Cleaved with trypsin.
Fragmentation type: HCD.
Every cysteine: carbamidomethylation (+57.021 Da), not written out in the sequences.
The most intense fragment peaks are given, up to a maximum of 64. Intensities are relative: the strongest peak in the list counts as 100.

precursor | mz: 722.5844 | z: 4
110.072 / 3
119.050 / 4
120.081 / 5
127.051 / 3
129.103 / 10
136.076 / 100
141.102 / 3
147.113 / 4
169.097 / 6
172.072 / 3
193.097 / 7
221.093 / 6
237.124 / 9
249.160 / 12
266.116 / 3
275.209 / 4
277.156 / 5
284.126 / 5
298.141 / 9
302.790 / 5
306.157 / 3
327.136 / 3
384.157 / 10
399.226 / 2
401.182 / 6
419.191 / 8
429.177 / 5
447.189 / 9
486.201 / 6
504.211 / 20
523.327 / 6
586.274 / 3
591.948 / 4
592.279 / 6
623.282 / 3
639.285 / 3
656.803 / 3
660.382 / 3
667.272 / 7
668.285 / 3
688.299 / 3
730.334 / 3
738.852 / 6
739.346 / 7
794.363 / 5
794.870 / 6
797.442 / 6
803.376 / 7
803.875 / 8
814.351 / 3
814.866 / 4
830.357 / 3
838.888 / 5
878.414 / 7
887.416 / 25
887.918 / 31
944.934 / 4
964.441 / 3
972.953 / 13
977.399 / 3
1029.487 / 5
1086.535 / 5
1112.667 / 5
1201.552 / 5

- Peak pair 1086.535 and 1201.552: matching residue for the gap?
  The two peaks differ by 115.017; this matches aspartate (D), residue mass 115.027.

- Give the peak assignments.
  147.113 (y1), 275.209 (y2), 523.327 (y4), 660.382 (y5), 797.442 (y6), 399.226 (y6++), 1086.535 (y9), 1201.552 (y10), 738.852 (y12++), 803.376 (y13++), 838.888 (y14++), 887.416 (y15++), 591.948 (y15+++), 972.953 (y17++), 1029.487 (y18++), 284.126 (b3), 447.189 (b4), 504.211 (b5), 667.272 (b6), 129.103 (y1-H2O), 592.279 (y10-H2O++), 656.803 (y11-NH3++), 730.334 (y12-NH3++), 794.363 (y13-H2O++), 878.414 (y15-H2O++), 964.441 (y17-NH3++), 266.116 (b3-H2O), 429.177 (b4-H2O), 486.201 (b5-H2O), 419.191 (a4), 141.102 (PA-CO internal), 169.097 (PA internal), 172.072 (GN internal), 193.097 (YG-CO internal), 221.093 (YG internal), 249.160 (YL-CO internal), 277.156 (YL internal), 298.141 (PAE internal), 327.136 (YY internal), 384.157 (YGY internal), 688.299 (PAEFQD internal), 110.072 (imm H), 120.081 (imm F), 136.076 (imm Y), 794.870 (y13-H2O++ 13C), 803.875 (y13++ 13C), 887.918 (y15++ 13C)

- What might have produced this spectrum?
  {"[-17.0265]-QATYGYYLGNPAEFQDSSDHHTFKK": 0.99}

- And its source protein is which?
  Reticulocalbin-1 (Rcn1, D3ZUB0, Rattus norvegicus), residues 136 to 160.

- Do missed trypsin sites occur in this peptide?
  The sequence shows 1: after K24.